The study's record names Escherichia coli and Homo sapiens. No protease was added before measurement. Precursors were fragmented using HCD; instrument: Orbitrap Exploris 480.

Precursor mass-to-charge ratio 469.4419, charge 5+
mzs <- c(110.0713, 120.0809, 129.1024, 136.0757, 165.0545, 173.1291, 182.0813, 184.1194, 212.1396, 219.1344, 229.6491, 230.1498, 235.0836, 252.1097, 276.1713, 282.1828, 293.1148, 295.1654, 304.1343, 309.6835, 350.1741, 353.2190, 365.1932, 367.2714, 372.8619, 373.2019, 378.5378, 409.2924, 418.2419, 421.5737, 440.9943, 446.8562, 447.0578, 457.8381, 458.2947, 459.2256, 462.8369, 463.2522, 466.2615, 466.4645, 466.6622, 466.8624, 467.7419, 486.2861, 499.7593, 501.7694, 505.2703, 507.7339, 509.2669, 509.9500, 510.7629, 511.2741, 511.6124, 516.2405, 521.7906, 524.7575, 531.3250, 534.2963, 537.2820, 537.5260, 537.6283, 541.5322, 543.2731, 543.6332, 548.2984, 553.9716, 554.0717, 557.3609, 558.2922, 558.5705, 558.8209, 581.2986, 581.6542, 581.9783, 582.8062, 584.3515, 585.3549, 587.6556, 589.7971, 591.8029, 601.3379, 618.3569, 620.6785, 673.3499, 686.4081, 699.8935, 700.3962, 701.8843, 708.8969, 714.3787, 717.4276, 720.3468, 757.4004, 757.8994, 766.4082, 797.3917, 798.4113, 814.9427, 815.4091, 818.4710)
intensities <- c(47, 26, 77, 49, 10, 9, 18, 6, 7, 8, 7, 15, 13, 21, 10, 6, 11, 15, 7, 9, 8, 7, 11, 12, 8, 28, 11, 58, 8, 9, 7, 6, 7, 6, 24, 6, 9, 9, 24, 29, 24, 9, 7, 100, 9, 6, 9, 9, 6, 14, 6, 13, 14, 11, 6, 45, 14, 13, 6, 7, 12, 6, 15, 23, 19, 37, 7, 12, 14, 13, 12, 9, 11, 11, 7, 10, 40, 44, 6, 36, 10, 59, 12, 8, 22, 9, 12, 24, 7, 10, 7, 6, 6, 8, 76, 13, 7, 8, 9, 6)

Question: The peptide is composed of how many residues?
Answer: A total of 18 residues.

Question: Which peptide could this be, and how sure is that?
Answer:
- NHLFHRENLPSHFKFKEY - high

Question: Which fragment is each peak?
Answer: y1 +Y (182.0813) | y5 (714.3787) | y7^2+ +HF (499.7593) | y8^2+ +S (543.2731) | y9^2+ +P (591.8029) | b2 +NH (252.1097) | b3 +L (365.1932) | b7^2+ (467.7419) | b8^2+ +N (524.7575) | b8^3+ (350.1741) | b9^2+ +L (581.2986) | b11^2+ +PS (673.3499) | b13^2+ +HF (815.4091) | y2-H2O (293.1148) | b2-NH3 (235.0836) | b7-NH3^2+ (459.2256) | b8-NH3^2+ (516.2405) | Imm-H (110.0713) | Imm-F (120.0809) | Imm-Y (136.0757)
Further peaks fit a co-eluting peptide: RICIVTKEGIREETVSLRKD, charge 5, m/z 469.87; its peaks: b3 (373.2019) | y3 (418.2419) | b4 (486.2861) | y4 (531.3250) | b5 (585.3549) | y5 (618.3569) | y6 (717.4276) | y7 (818.4710)